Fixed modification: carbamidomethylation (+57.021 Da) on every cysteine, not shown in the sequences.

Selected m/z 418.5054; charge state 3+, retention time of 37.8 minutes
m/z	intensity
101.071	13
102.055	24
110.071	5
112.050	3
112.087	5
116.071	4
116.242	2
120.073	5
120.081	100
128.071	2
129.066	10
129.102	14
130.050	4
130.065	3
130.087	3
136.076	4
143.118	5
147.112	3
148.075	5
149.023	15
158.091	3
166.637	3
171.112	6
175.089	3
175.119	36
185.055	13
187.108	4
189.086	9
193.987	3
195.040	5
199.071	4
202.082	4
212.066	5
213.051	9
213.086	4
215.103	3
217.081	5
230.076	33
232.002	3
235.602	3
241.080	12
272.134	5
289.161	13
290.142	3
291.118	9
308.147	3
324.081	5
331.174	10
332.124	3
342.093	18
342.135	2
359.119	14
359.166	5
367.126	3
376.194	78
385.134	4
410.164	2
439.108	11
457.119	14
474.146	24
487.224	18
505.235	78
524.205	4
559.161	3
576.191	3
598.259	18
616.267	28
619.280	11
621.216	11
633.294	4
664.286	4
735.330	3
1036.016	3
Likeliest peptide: DNEDFQESNR, confident, 99%
Elemental formula: C49H72N16O23
Theoretical neutral mass: 1252.4956 Da
Error: -1.0 ppm
Share of listed intensity explained: 69%
Bond coverage: 8 of 9
Taxon: Homo sapiens
Neutral mass: 1252.494 Da
Peak identities: [(120.081, "imm. F"), (505.235, "y4"), (376.194, "y3"), (175.119, "y1"), (230.076, "b2"), (616.267, "y5-NH3"), (102.055, "imm. E"), (474.146, "b4"), (487.224, "y4-H2O"), (342.093, "b3-NH3"), (457.119, "b4-NH3"), (359.119, "b3"), (289.161, "y2"), (101.071, "imm. Q"), (621.216, "b5"), (213.051, "b2-NH3"), (189.086, "int ES-CO"), (272.134, "y2-NH3"), (212.066, "b2-H2O"), (217.081, "int ES"), (112.087, "imm. R-NH3"), (359.166, "y3-NH3"), (199.071, "int ES-H2O"), (202.082, "a2"), (633.294, "y5"), (158.091, "y1-NH3"), (308.147, "y5-H2O++")]

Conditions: Organism(s): Homo sapiens. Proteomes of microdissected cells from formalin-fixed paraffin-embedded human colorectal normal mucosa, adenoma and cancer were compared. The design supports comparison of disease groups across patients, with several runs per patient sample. Digestion enzyme: trypsin. The data were collected using HCD fragmentation.